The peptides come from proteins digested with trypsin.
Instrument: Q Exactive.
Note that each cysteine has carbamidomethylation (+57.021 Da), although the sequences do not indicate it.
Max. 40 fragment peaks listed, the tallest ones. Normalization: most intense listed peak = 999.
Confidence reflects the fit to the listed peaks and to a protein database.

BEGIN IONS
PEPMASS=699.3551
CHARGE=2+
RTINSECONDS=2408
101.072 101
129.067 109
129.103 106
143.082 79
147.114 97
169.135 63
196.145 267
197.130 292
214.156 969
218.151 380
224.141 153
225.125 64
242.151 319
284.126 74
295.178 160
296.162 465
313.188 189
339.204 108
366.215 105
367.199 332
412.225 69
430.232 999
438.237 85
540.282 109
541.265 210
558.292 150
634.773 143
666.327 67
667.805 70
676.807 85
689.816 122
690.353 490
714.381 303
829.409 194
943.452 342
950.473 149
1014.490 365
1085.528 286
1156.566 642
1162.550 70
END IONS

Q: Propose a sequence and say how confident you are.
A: QIAAANDGVQPDAK (confident)

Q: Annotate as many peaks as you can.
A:
430.23  y4+
214.16  a2+
1156.57  y12+
690.35  p-H2O++
296.16  b3-NH3+
218.15  y2+
1014.49  y10+
943.45  y9+
367.20  b4-NH3+
242.15  b2+
714.38  y7+
1085.53  y11+
541.27  y5-NH3+
829.41  y8+
313.19  b3+
295.18  b3-H2O+
224.14  b2-H2O+
558.29  y5+
950.47  b10-H2O+
540.28  y5-H2O+
129.10  y1-H2O+
366.22  b4-H2O+
101.07  a1+
147.11  y1+
438.24  b5-NH3+
143.08  internal AA
284.13  internal PDA
1162.55  b12-H2O+
412.23  y4-H2O+
666.33  b7-H2O+
225.13  b2-NH3+

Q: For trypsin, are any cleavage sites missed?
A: Zero.

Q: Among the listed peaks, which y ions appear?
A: y1, y2, y4, y5, y7, y8, y9, y10, y11 and y12.